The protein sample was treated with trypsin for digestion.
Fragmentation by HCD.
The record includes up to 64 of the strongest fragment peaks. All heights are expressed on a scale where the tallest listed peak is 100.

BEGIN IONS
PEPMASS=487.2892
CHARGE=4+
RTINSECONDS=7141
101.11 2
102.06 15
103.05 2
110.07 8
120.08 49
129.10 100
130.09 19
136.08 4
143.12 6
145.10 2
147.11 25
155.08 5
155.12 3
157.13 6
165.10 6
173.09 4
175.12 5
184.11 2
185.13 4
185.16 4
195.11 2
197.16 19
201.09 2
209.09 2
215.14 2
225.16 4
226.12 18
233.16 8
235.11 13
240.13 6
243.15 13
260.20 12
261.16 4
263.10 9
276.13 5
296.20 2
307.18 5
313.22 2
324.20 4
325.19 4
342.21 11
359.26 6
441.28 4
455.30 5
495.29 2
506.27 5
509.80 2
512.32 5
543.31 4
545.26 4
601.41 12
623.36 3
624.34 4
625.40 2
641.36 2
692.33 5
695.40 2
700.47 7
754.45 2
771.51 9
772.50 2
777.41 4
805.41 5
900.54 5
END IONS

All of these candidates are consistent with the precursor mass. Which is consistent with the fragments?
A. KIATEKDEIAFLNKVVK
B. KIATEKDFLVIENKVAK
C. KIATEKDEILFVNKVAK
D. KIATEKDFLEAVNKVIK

KIATEKDFLEAVNKVIK, listed as D. b and y ions that find a matching peak: 4 for A, 4 for B, 3 for C and 9 for D.

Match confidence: 99%
Peak annotations:
m/z 129.10: y1-H2O
m/z 120.08: immonium F
m/z 147.11: y1
m/z 130.09: y1-NH3
m/z 102.06: immonium E
m/z 260.20: y2
m/z 601.41: y5
m/z 342.21: int. VNK
m/z 771.51: y7
m/z 700.47: y6
m/z 359.26: y3
m/z 900.54: y8
m/z 455.30: int. NKVI
m/z 543.31: b5
m/z 441.28: int. VNKV
m/z 225.16: b2-NH3
m/z 101.11: a1
m/z 313.22: b3
m/z 296.20: b3-NH3